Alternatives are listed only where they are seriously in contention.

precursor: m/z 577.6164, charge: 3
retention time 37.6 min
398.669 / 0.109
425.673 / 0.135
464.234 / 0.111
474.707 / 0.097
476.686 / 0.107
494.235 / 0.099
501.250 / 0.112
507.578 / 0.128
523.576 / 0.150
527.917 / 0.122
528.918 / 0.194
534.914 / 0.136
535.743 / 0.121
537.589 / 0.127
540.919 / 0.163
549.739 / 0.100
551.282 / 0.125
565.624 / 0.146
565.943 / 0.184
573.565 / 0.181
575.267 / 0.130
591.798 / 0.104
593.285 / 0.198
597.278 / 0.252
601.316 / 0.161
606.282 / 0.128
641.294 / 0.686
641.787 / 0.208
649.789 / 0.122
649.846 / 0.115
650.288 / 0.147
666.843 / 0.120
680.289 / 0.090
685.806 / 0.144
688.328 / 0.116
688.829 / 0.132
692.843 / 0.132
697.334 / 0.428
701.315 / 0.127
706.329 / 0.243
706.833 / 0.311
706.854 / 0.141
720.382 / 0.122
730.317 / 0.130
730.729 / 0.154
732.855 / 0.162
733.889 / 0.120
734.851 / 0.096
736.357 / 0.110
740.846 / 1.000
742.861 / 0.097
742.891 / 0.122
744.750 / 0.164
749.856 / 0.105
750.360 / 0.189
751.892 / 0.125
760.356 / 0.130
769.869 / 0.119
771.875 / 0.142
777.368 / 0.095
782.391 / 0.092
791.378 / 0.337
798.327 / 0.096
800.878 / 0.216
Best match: KHS[+79.9663]PQHTTTLSLSTL [80%]; alternatively something unlisted [20%]
Marked peaks: [(601.316, "y11++"), (649.846, "y12++"), (534.914, "y14+++"), (549.739, "b9++"), (606.282, "b10++"), (649.789, "b11++"), (706.329, "b12++"), (749.856, "b13++"), (597.278, "b10-H2O++"), (641.294, "b11-NH3++"), (697.334, "b12-H2O++"), (740.846, "b13-H2O++"), (791.378, "b14-H2O++"), (650.288, "b11++ isotope"), (706.833, "b12++ isotope"), (750.360, "b13++ isotope")]

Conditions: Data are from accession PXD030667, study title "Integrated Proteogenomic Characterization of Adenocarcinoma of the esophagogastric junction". Sample: Homo sapiens. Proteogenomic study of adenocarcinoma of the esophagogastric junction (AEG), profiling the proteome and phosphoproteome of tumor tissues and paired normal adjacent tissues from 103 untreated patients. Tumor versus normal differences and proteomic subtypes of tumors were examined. enzyme=trypsin. Note that the instrument was autoflex.